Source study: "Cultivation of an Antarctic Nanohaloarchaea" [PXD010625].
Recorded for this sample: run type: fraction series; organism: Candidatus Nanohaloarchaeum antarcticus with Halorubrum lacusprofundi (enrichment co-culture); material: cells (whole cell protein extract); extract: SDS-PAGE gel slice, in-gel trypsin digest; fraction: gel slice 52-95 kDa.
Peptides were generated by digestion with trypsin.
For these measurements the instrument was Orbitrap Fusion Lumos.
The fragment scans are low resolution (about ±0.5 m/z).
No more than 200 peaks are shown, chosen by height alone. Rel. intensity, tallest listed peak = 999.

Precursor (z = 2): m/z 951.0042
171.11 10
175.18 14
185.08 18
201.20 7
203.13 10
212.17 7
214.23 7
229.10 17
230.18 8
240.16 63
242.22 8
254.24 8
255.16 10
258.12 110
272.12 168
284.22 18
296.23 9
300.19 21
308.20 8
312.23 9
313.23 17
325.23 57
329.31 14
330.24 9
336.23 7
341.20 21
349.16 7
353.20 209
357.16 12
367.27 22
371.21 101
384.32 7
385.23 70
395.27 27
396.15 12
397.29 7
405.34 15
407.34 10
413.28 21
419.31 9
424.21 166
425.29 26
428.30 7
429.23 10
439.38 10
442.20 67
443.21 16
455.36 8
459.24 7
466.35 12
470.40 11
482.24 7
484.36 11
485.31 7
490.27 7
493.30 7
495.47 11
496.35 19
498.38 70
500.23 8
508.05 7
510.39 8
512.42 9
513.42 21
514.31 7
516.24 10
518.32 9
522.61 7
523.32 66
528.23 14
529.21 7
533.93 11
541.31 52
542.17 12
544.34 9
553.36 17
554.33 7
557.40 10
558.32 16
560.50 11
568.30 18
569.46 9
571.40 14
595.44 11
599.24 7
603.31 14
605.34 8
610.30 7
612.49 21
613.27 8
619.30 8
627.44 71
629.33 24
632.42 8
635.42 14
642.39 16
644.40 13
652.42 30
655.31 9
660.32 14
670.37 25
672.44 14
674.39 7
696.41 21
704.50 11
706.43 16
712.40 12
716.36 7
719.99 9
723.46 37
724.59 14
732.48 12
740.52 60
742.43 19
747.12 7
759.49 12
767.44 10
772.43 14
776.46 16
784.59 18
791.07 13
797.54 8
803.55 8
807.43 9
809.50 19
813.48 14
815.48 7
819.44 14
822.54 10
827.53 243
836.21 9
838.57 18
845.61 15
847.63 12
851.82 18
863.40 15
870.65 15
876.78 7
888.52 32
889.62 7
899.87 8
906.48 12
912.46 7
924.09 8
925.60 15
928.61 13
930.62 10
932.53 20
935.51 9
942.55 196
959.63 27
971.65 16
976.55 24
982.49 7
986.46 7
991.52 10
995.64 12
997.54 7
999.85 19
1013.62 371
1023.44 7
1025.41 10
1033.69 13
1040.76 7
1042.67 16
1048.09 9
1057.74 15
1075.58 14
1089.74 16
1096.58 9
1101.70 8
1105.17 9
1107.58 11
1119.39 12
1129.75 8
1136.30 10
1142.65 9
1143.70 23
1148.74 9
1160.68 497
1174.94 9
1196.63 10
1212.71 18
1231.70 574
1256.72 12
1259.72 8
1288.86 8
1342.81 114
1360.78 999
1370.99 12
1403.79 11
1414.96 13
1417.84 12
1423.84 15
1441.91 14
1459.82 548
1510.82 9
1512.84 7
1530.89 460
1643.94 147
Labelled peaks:
272.12: y2
385.23: y3
498.38: y4
627.44: y5
740.52: y6
827.53: y7
942.55: y8
1013.62: y9
1160.68: y10
1231.70: y11
1360.78: y12
1459.82: y13
1530.89: y14
1643.94: y15
258.12: b2
371.21: b3
442.20: b4
541.31: b5
670.37: b6
888.52: b8
959.63: b9
367.27: y3-H2O
1342.81: y12-H2O
240.16: b2-H2O
353.20: b3-H2O
424.21: b4-H2O
523.32: b5-H2O
652.42: b6-H2O
513.42: a5
443.21: b4 M+1
542.17: b5 M+1
889.62: b8 M+1
Candidate peptides:
1) EQLAVEAFADSLELIPR, 0.99
Calculated monoisotopic mass: 1899.9942 Da | Matched intensity: 73% | Order not fixed by the main ion series: E1-Q2, P16-R17